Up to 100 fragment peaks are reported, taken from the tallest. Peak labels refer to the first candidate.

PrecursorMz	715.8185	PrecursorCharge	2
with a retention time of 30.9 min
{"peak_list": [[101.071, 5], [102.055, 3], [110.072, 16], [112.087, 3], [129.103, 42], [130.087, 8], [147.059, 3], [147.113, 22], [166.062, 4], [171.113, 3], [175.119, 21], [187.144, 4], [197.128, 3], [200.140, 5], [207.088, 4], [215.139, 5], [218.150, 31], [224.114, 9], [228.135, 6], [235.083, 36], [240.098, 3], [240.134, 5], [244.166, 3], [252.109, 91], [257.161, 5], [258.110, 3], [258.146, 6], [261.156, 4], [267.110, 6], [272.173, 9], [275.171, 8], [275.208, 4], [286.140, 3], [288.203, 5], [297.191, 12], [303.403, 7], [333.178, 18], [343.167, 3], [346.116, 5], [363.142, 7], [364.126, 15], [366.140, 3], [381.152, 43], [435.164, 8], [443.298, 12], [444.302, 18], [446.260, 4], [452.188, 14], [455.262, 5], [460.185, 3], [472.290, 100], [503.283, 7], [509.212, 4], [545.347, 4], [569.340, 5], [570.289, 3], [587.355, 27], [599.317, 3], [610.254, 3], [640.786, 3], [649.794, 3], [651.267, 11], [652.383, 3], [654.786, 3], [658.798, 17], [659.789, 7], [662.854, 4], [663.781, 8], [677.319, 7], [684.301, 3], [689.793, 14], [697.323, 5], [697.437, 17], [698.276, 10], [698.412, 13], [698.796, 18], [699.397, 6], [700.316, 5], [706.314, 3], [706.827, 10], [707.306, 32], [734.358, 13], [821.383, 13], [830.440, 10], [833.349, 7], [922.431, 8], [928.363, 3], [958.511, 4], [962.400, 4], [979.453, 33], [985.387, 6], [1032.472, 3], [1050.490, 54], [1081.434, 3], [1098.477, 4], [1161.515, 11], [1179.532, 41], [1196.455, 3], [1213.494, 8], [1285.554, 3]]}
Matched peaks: 252.109: b2, 1050.490: y11, 381.152: b3, 129.103: y1-18, 1179.532: y12, 235.083: b2-17, 979.453: y10, 707.306: p-17^2, 218.150: y2, 147.113: y1, 333.178: y3, 658.798: y13^2, 110.072: H immonium, 364.126: b3-17, 452.188: b4, 734.358: y7, 821.383: y8, 1161.515: y12-18, 224.114: a2, 130.087: y1-17, 1213.494: b12, 922.431: y9, 435.164: b4-17, 503.283: y5, 363.142: b3-18, 985.387: b10, 267.110: internal HE, 200.140: y2-18, 509.212: b5, 1098.477: b11, 446.260: y4, 286.140: internal GID, 460.185: internal C(pam)GID, 649.794: y13-18^2, 610.254: b6, 1032.472: y11-18, 258.110: internal EAG, 102.055: E immonium, 928.363: b9, 1196.455: b12-17, 1081.434: b11-17, 240.098: internal EAG-18, 171.113: internal GI
Matches: {"NHEAGTSGC(pam)GIDAK": 0.75}

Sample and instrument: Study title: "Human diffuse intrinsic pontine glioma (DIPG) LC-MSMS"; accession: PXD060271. Organism(s): Homo sapiens. Sample conditions: material: cells; extract: anti-Flag immunoprecipitation. The proteins underwent trypsin digestion. Spectra were recorded on Q Exactive HF using HCD fragmentation.